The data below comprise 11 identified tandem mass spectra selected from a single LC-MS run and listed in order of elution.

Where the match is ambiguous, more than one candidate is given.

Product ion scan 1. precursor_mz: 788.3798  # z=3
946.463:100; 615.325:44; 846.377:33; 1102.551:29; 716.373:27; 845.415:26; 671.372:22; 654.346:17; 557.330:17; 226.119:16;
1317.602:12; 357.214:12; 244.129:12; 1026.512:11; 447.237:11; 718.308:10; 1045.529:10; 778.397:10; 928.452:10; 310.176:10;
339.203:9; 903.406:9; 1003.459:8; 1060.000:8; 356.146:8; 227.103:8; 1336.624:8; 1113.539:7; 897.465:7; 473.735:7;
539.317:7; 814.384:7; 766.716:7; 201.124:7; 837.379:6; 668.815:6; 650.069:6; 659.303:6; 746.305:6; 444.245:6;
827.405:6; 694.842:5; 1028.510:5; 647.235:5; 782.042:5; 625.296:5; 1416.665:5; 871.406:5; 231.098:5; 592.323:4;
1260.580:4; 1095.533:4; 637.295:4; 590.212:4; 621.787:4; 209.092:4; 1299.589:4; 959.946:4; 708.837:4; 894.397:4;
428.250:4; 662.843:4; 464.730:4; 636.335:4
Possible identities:
* DKLSINPEESM[Oxidation]GVTETPAHYK picked at isotope +1 (0.99)
Chemical formula: C101H160N26O37S | Cleavages seen: 16 of 20 | Source protein: Cell division cycle 5, isoform A (Cdc5, Q9W0R0) | Order not shown by the fragments: D1-K2, P7-E8, P17-A18, Y20-K21
Fragment assignments:
m/z 201.124: int. LS
m/z 226.119: b2-18
m/z 227.103: b2-17
m/z 231.098: int. TE
m/z 244.129: b2
m/z 310.176: y2
m/z 339.203: b3-18
m/z 356.146: int. PEE
m/z 357.214: b3
m/z 428.250: int. LSIN
m/z 444.245: b4
m/z 447.237: y3
m/z 464.730: y8-18^2
m/z 473.735: y8^2
m/z 539.317: b5-18
m/z 557.330: b5
m/z 590.212: int. PEESM[Oxidation]
m/z 615.325: y5
m/z 621.787: b11-18^2
m/z 625.296: y11^2
m/z 647.235: int. PEESM[Oxidation]G
m/z 654.346: b6-17
m/z 659.303: b12^2
m/z 668.815: y12^2
m/z 671.372: b6
m/z 708.837: b13^2
m/z 716.373: y6
m/z 766.716: p-64^3
m/z 782.042: p-18^3
m/z 814.384: y15-64^2
m/z 827.405: y7-18
m/z 837.379: y15-18^2
m/z 845.415: y7
m/z 846.377: y15^2
m/z 871.406: y16-64^2
m/z 894.397: y16-18^2
m/z 897.465: b8
m/z 903.406: y16^2
m/z 928.452: y8-18
m/z 946.463: y8
m/z 959.946: y17^2
m/z 1003.459: y18^2
m/z 1026.512: b9
m/z 1028.510: y9-17
m/z 1045.529: y9
m/z 1060.000: y19^2
m/z 1095.533: b10-18
m/z 1102.551: y10
m/z 1113.539: b10
m/z 1260.580: b11
m/z 1299.589: b12-18
m/z 1317.602: b12
m/z 1336.624: y12
m/z 1416.665: b13

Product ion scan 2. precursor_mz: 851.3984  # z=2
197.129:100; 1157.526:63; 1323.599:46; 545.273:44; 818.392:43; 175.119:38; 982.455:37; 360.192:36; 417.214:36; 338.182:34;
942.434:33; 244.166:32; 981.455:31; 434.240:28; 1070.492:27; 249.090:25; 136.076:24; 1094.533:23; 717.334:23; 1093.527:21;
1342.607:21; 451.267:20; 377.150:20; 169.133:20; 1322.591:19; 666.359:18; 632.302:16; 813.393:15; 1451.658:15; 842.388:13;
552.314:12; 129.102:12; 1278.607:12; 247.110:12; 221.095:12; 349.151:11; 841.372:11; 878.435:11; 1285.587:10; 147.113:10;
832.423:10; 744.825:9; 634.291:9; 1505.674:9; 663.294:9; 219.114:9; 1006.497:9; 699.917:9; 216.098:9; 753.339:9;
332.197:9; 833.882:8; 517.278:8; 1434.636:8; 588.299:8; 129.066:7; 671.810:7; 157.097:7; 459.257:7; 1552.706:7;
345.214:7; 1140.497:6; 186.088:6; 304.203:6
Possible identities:
* [Delta:H(2)C(2)]-LGYGQSQEM[Oxidation]NTLYR (0.90)
Cleavages seen: 12 of 13 | Order not shown by the fragments: L1-G2
Fragment assignments:
m/z 136.076: immonium Y
m/z 169.133: a2
m/z 175.119: y1
m/z 186.088: int. GQ
m/z 197.129: b2
m/z 216.098: int. QS
m/z 332.197: a3
m/z 338.182: y2
m/z 349.151: int. YGQ
m/z 360.192: b3
m/z 417.214: b4
m/z 434.240: y3-17
m/z 451.267: y3
m/z 517.278: a5
m/z 545.273: b5
m/z 552.314: y4
m/z 632.302: b6
m/z 634.291: y10-18^2
m/z 663.294: y11-17^2
m/z 666.359: y5
m/z 671.810: y11^2
m/z 744.825: y12-17^2
m/z 753.339: y12^2
m/z 813.393: y6
m/z 842.388: p-18^2
m/z 878.435: y7-64
m/z 942.434: y7
m/z 1006.497: y8-64
m/z 1070.492: y8
m/z 1093.527: y9-64
m/z 1094.533: y9-64 iso1
m/z 1140.497: y9-17
m/z 1157.526: y9
m/z 1278.607: y11-64
m/z 1285.587: y10
m/z 1342.607: y11
m/z 1505.674: y12

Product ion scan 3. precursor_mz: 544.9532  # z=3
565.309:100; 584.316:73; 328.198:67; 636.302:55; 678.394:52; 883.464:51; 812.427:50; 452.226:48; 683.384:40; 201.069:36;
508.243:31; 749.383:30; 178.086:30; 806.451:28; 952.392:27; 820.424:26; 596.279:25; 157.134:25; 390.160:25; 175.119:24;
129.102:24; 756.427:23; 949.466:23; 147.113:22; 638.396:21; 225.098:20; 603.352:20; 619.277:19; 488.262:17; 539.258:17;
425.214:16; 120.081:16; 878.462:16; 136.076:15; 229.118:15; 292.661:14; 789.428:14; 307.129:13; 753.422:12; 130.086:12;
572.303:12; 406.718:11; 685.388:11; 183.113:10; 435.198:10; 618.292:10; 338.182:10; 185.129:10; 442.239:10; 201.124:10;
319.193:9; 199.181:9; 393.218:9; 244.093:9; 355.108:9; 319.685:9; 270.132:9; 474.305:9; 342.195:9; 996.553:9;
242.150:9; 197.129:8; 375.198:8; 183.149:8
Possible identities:
* ALRNEVEALQDM[Oxidation]VK picked at isotope +1 (0.99)
Chemical formula: C68H118N20O24S | Cleavages seen: 9 of 13 | Order not shown by the fragments: A1-L2, R3-E5, M12-V13
Fragment assignments:
m/z 129.102: y1-18
m/z 130.086: y1-17
m/z 147.113: y1
m/z 157.134: a2
m/z 185.129: b2
m/z 292.661: b5^2
m/z 342.195: b6^2
m/z 375.198: y6^2
m/z 393.218: y3
m/z 406.718: b7^2
m/z 442.239: b8^2
m/z 508.243: y4
m/z 572.303: y5-64
m/z 584.316: b5
m/z 618.292: y5-18
m/z 619.277: y5-17
m/z 636.302: y5
m/z 683.384: b6
m/z 685.388: y6-64
m/z 749.383: y6
m/z 756.427: y7-64
m/z 812.427: b7
m/z 820.424: y7
m/z 883.464: b8
m/z 949.466: y8
m/z 996.553: b9

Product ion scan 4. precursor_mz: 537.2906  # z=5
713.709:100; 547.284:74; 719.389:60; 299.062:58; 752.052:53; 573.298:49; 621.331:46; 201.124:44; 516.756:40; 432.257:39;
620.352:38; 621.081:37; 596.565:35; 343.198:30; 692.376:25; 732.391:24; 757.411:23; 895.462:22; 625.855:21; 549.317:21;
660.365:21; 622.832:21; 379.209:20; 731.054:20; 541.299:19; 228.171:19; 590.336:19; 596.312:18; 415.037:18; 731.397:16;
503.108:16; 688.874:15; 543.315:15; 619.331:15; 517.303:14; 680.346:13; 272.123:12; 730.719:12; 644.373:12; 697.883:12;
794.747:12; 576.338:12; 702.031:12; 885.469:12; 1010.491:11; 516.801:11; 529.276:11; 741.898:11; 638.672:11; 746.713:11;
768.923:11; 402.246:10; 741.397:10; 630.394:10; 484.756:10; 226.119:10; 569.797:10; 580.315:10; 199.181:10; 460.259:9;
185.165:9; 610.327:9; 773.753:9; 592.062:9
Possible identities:
* SLVKDPQVRPTTDVLM[Oxidation]QHAFINR picked at isotope +1 (0.99)
Chemical formula: C117H193N35O35S | Cleavages seen: 14 of 22 | Source protein: Sterile20-like kinase, isoform B (Slik, Q9W179) | Order not shown by the fragments: S1-L2, P6-Q7, V8-T12, I21-R23
Fragment assignments:
m/z 201.124: b2
m/z 343.198: int. VKD
m/z 379.209: y6^2
m/z 402.246: y3
m/z 484.756: y8-64^2
m/z 516.756: y8^2
m/z 541.299: y9-64^2
m/z 543.315: b5
m/z 549.317: y4
m/z 573.298: y9^2
m/z 620.352: y5
m/z 622.832: y10^2
m/z 638.672: y16^3
m/z 680.346: y11^2
m/z 713.709: y18^3
m/z 719.389: b13^2
m/z 752.052: y19^3
m/z 757.411: y6
m/z 768.923: b14^2
m/z 794.747: y20^3
m/z 885.469: y7

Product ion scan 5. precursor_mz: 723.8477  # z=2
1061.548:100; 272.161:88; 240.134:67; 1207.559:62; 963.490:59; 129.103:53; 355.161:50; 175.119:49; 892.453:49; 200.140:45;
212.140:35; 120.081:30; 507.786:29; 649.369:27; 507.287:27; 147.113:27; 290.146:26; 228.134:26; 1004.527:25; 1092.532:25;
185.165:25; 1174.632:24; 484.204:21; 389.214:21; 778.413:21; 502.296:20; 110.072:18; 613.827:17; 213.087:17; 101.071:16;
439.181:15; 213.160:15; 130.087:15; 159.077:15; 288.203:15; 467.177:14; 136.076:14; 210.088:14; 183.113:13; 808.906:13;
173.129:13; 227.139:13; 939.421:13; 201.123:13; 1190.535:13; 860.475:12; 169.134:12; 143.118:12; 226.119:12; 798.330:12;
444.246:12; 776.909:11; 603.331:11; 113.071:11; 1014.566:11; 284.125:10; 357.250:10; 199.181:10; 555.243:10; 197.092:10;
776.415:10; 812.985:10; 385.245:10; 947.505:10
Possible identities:
* [Delta:H(2)C(2)]-VNDEANEFLVDR (0.85)
Cleavages seen: 10 of 11 | Order not shown by the fragments: V1-N2
Fragment assignments:
m/z 120.081: immonium F
m/z 175.119: y1
m/z 185.165: int. LV-28
m/z 212.140: a2
m/z 213.160: int. LV
m/z 240.134: b2
m/z 290.146: y2
m/z 355.161: b3
m/z 389.214: y3
m/z 467.177: b4-17
m/z 484.204: b4
m/z 502.296: y4
m/z 555.243: b5
m/z 649.369: y5
m/z 778.413: y6
m/z 798.330: b7
m/z 892.453: y7
m/z 963.490: y8
m/z 1092.532: y9
m/z 1190.535: y10-17
m/z 1207.559: y10

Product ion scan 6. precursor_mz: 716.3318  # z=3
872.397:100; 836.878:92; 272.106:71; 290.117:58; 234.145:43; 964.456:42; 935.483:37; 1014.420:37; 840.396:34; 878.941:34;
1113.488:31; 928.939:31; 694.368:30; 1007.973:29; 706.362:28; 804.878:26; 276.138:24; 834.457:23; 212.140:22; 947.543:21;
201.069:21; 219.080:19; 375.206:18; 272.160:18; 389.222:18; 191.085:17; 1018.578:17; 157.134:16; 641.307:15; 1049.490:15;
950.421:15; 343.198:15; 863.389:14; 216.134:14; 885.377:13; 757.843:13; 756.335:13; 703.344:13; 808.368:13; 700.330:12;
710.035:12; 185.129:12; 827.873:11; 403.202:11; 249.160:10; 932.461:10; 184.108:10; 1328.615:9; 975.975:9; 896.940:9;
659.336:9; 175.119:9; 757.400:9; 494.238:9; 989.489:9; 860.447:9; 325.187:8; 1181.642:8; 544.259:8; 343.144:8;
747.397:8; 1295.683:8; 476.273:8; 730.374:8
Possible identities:
* MSALAGTDASKVEEDFTM[Oxidation]AR picked at isotope +1 (0.99)
Chemical formula: C88H144N24O34S2 | Cleavages seen: 16 of 19 | Source protein: Kinesin heavy chain (Khc, P17210) | Order not shown by the fragments: S10-K11, T17-A19
Fragment assignments:
m/z 157.134: int. AL-28
m/z 175.119: y1
m/z 185.129: int. AL
m/z 191.085: a2
m/z 201.069: b2-18
m/z 216.134: int. SK
m/z 219.080: b2
m/z 272.106: b3-18
m/z 272.160: int. SAL
m/z 290.117: b3
m/z 343.198: int. SALA
m/z 375.206: a4
m/z 403.202: b4
m/z 494.238: y4
m/z 641.307: y5
m/z 700.330: y12^2
m/z 756.335: y6
m/z 757.843: y13^2
m/z 804.878: y15-64^2
m/z 808.368: y14^2
m/z 827.873: y15-18^2
m/z 836.878: y15^2
m/z 840.396: y16-64^2
m/z 863.389: y16-18^2
m/z 872.397: y16^2
m/z 885.377: y7
m/z 896.940: y17-64^2
m/z 928.939: y17^2
m/z 932.461: y18-64^2
m/z 950.421: y8-64
m/z 964.456: y18^2
m/z 975.975: y19-64^2
m/z 1007.973: y19^2
m/z 1014.420: y8
m/z 1049.490: y9-64
m/z 1113.488: y9
m/z 1328.615: y11

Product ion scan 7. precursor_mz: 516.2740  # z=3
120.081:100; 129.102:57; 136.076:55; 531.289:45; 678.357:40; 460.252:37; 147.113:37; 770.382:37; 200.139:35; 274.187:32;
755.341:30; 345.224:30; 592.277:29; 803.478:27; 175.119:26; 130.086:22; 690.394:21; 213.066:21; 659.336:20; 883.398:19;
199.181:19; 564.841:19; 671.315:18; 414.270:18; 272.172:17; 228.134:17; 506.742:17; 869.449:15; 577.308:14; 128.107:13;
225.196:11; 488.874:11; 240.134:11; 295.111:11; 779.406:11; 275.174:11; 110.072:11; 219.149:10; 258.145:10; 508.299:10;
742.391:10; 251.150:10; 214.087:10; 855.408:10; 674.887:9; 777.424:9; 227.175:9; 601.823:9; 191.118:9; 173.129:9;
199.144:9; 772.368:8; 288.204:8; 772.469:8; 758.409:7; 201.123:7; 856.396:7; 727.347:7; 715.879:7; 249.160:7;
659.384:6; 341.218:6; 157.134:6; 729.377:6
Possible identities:
* LHFESGVVFAN[Deamidated]GIR (0.99)
Chemical formula: C71H107N19O20 | Cleavages seen: 9 of 13 | Source protein: RE21095p (GstE6, Q7JZM3) | Order not shown by the fragments: L1-H2, F3-G6
Fragment assignments:
m/z 110.072: immonium H
m/z 120.081: immonium F
m/z 175.119: y1
m/z 251.150: b2
m/z 288.204: y2
m/z 345.224: y3
m/z 460.252: y4
m/z 531.289: y5
m/z 671.315: b6
m/z 678.357: y6
m/z 742.391: a7
m/z 770.382: b7
m/z 777.424: y7
m/z 869.449: b8

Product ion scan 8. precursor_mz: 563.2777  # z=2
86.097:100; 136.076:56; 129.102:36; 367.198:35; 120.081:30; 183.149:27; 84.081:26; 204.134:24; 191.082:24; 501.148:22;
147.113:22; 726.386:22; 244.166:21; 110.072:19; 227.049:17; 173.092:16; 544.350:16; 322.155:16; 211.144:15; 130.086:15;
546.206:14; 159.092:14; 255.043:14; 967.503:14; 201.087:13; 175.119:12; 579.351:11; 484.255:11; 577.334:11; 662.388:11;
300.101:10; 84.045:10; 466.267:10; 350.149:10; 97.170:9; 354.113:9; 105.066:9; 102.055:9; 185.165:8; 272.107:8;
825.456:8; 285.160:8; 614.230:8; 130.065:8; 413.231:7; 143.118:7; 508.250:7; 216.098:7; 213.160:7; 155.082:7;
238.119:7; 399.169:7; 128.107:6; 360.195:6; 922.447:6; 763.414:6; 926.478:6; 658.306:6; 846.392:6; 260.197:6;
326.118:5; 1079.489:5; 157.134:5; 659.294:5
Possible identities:
* C[Nethylmaleimide]AVM[Oxidation]LVYGK picked at isotope +1 (0.99)
Chemical formula: C50H81N11O14S2 | Cleavages seen: 7 of 8 | Source protein: Cleavage and polyadenylation specificity factor subunit 1 (Cpsf160, Q9V726) | Order not shown by the fragments: C1-A2
Fragment assignments:
m/z 84.081: immonium K-17
m/z 86.097: immonium L/I
m/z 129.102: y1-18
m/z 130.086: y1-17
m/z 136.076: immonium Y
m/z 147.113: y1
m/z 204.134: y2
m/z 272.107: a2
m/z 300.101: b2
m/z 360.195: int. VM[Oxidation]L
m/z 367.198: y3
m/z 399.169: b3
m/z 413.231: y7^2
m/z 466.267: y4
m/z 546.206: b4
m/z 579.351: y5
m/z 659.294: b5
m/z 662.388: y6-64
m/z 726.386: y6
m/z 825.456: y7

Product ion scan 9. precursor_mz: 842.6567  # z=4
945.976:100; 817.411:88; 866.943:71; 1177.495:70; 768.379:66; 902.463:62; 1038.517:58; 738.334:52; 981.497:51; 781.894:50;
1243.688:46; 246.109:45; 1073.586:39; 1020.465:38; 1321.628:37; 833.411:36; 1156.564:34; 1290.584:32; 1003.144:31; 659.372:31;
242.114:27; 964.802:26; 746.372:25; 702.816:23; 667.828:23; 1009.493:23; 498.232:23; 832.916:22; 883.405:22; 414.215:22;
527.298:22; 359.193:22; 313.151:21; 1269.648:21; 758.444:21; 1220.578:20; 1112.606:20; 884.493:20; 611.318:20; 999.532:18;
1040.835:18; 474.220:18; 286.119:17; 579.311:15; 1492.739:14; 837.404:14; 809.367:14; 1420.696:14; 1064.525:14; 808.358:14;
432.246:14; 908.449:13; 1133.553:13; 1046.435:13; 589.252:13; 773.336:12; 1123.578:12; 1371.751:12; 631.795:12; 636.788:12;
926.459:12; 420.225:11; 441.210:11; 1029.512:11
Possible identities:
* SSALDGSDKDSGGINASAVAAAVTSIHDPNHWSK picked at isotope +2 (0.99)
Chemical formula: C141H221N43O53 | Cleavages seen: 22 of 33 | Source protein: Kismet, isoform C (kis, B7Z002) | Order not shown by the fragments: G6-G12, P29-H31, W32-K34
Fragment assignments:
m/z 246.109: b3
m/z 359.193: b4
m/z 420.225: y3
m/z 441.210: y11^3
m/z 474.220: b5
m/z 589.252: b13^2
m/z 636.788: b14-18^2
m/z 702.816: b15^2
m/z 738.334: b16^2
m/z 746.372: y13^2
m/z 768.379: y6
m/z 773.336: b17-17^2
m/z 781.894: y14^2
m/z 808.358: b18-18^2
m/z 817.411: y15^2
m/z 866.943: y16^2
m/z 883.405: y7
m/z 902.463: y17^2
m/z 945.976: y18^2
m/z 964.802: y29^3
m/z 981.497: y19^2
m/z 1003.144: y30^3
m/z 1020.465: y8
m/z 1029.512: y20-18^2
m/z 1038.517: y20^2
m/z 1040.835: y31^3
m/z 1046.435: b11-17
m/z 1064.525: y32^3
m/z 1123.578: y22^2
m/z 1133.553: y9
m/z 1177.495: b13
m/z 1220.578: y10
m/z 1290.584: b14
m/z 1321.628: y11
m/z 1420.696: y12

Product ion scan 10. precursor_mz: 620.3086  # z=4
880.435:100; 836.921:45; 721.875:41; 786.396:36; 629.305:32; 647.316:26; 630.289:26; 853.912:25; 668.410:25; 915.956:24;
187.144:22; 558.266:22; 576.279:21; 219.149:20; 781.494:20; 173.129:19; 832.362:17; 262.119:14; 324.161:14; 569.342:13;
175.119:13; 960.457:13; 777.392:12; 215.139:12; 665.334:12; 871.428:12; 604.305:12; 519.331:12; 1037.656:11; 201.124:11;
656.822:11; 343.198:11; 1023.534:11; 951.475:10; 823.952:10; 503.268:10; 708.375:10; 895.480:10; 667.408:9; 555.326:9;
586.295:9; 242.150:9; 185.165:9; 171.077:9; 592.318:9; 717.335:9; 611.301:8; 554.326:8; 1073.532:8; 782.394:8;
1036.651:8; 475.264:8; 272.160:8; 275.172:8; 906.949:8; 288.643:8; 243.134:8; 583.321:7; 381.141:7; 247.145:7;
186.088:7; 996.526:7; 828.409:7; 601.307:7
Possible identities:
* QSVFNAASTELQQLKDMSSHQK picked at isotope +1 (0.99)
Chemical formula: C104H169N31O37S | Cleavages seen: 13 of 21 | Source protein: Kinesin heavy chain (Khc, P17210) | Order not shown by the fragments: Q1-N5, Q13-L14, S18-H20, Q21-K22
Fragment assignments:
m/z 186.088: int. NA
m/z 215.139: int. EL-28
m/z 219.149: int. VF-28
m/z 242.150: int. LQ
m/z 243.134: int. EL
m/z 247.145: int. VF
m/z 262.119: int. FN
m/z 275.172: y2
m/z 558.266: b5-18
m/z 576.279: b5
m/z 586.295: y5
m/z 601.307: y10^2
m/z 629.305: b6-18
m/z 630.289: b6-17
m/z 647.316: b6
m/z 656.822: y11-17^2
m/z 665.334: y11^2
m/z 717.335: y6
m/z 721.875: y12^2
m/z 777.392: y13-18^2
m/z 786.396: y13^2
m/z 828.409: y14-17^2
m/z 832.362: y7
m/z 836.921: y14^2
m/z 871.428: y15-18^2
m/z 880.435: y15^2
m/z 906.949: y16-18^2
m/z 915.956: y16^2
m/z 951.475: y17^2
m/z 960.457: y8

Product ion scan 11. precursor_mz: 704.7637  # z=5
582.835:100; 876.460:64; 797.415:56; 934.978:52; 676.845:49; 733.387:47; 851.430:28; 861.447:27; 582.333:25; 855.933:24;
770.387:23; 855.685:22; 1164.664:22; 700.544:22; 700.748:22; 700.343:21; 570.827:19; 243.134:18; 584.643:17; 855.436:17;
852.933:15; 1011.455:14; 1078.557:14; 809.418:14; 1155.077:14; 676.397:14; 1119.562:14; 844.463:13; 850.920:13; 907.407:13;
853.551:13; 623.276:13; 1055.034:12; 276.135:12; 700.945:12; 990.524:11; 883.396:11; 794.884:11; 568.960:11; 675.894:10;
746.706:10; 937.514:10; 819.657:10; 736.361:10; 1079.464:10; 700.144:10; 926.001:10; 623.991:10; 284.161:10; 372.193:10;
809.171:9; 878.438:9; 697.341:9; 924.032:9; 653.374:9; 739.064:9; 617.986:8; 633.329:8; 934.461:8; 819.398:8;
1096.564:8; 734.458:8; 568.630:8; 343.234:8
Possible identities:
* VGEATTHVLSTIAEEEVPENRDLHDM[Oxidation]LLALAK picked at isotope +2 (0.90)
Chemical formula: C151H249N41O53S | Cleavages seen: 8 of 31 | Source protein: Rhea, isoform B (rhea, Q9VSL8) | Order not shown by the fragments: V1-T11, P18-D22, L23-K32
Fragment assignments:
m/z 570.827: y10^2
m/z 584.643: y15^3
m/z 746.706: y19^3
m/z 770.387: y20^3
m/z 844.463: y15-64^2
m/z 876.460: y15^2
m/z 926.001: y16^2
m/z 990.524: y17^2
m/z 1055.034: y18^2
m/z 1078.557: b11-18
m/z 1096.564: b11
m/z 1119.562: y19^2
m/z 1155.077: y20^2

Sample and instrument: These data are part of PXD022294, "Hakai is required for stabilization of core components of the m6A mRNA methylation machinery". Source organism: Drosophila melanogaster. Experimental condition: strain: S2R+; material: cells; genotype: control knockdown (lacZ dsRNA). Digestion enzyme: trypsin. Acquisition: HCD on Q Exactive Plus.